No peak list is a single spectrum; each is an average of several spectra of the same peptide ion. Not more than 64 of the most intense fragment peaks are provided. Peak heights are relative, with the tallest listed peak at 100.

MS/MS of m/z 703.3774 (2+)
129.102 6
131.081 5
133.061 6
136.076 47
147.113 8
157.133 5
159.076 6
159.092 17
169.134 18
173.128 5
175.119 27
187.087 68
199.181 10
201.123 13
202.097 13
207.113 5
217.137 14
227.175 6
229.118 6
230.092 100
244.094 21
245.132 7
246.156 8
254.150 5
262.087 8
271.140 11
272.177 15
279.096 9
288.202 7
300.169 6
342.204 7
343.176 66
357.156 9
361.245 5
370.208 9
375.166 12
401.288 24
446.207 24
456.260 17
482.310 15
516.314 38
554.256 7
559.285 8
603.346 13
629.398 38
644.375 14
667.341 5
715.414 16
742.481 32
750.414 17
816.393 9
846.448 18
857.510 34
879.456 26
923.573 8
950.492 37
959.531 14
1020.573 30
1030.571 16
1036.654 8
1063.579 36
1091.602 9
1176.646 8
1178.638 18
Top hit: [+43.0058]-WILAEFNQTIK
ID confidence: 99%
PTMs: carbamylation on the N-terminus
Elemental formula: C66H100N16O18
Calculated mass: 1404.7402 Da
Intensity explained: 32%
Protein: Valine--tRNA ligase (valS, P07118)
Residues: 676-686
Species: Escherichia coli
Marked peaks: y1-H2O (129.10), y1 (147.11), Imm-W (159.09), a1 (202.10), b1 (230.09), b2 (343.18), y3 (361.25), b3 (456.26), y5 (603.35), y6 (750.41), y7 (879.46), y8 (950.49), y9 (1063.58)

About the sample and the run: The sample was sourced from Escherichia coli. The spectra were recorded with HCD fragmentation.